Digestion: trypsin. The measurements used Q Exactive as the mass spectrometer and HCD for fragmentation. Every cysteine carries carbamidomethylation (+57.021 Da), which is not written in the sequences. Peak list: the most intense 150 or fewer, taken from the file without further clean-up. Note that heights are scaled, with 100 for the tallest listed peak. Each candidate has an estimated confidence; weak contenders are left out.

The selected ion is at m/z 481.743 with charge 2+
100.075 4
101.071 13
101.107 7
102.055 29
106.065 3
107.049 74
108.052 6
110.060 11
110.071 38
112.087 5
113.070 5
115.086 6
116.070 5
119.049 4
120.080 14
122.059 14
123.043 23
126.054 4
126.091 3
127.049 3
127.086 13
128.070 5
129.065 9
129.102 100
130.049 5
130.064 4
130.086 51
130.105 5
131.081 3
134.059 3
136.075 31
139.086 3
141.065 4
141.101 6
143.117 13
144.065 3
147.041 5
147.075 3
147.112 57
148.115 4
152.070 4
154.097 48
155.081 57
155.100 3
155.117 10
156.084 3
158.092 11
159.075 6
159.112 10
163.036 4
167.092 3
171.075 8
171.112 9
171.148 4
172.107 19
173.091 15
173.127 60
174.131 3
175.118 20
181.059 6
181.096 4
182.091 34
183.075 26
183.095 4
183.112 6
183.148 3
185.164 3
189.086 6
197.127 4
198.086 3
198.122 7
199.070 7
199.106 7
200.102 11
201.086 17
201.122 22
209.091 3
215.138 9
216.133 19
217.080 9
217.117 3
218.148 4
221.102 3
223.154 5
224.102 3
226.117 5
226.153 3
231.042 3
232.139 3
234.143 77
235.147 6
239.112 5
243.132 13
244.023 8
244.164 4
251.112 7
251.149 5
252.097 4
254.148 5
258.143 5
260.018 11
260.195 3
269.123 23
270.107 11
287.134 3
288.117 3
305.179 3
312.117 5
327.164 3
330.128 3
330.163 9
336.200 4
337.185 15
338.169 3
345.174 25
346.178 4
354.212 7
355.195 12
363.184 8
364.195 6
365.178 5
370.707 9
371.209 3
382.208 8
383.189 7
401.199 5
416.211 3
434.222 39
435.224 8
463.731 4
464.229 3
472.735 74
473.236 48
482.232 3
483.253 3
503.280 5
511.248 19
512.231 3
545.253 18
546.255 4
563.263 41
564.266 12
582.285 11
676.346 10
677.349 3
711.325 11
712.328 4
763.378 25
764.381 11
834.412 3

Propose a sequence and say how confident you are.
QASLEAESK
Posterior probability: 99%
Close rivals: none close

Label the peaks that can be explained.
a1 at 101.071; imm K at 101.107; imm E at 102.055; y1-H2O at 129.102; y1-NH3 at 130.086; int(AS-CO) at 131.081; int(AS-H2O) at 141.065; y1 at 147.112; y1 isotope at 148.115; int(AS) at 159.075; a2 at 172.107; int(EA-CO) at 173.091; int(SL-CO) at 173.127; int(SL-CO) isotope at 174.131; b2-H2O at 182.091; b2-NH3 at 183.075; b2-H2O isotope at 183.095; int(SL-H2O) at 183.112; int(ES-CO) at 189.086; int(ES-H2O) at 199.070; b2 at 200.102; int(EA) at 201.086; int(SL) at 201.122; int(LE-CO) at 215.138; y2-H2O at 216.133; int(ES) at 217.080; y2-NH3 at 217.117; y2 at 234.143; y2 isotope at 235.147; int(LE) at 243.132; b3-H2O at 269.123; b3-NH3 at 270.107; b3 at 287.134; int(AES) at 288.117; int(EAE-H2O) at 312.117; int(EAE) at 330.128; y6-NH3^2 at 330.163; y3-H2O at 345.174; y3-H2O isotope at 346.178; y3 at 363.184; b4-H2O at 382.208; b4-NH3 at 383.189; int(ASLE) at 401.199; y4-H2O at 416.211; y4 at 434.222; y4 isotope at 435.224; precursor-H2O^2 at 472.735; precursor-H2O^2 isotope at 473.236; b5-H2O at 511.248; b5-NH3 at 512.231; y5-H2O at 545.253; y5-H2O isotope at 546.255; y5 at 563.263; y5 isotope at 564.266; b6-H2O at 582.285; y6 at 676.346; y6 isotope at 677.349; b7-H2O at 711.325; b7-H2O isotope at 712.328; y7 at 763.378; y7 isotope at 764.381; y8 at 834.412

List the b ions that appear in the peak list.
b2 and b3.

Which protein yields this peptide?
Bm3307 (bma-unc-54.1, A0A0H5S2M8), residues 1591 to 1599 (not unique: other genes encoding it, 3).

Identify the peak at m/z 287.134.
The peak at m/z 287.134 belongs to b3, i.e. the first 3 residues (QAS), charge 1+.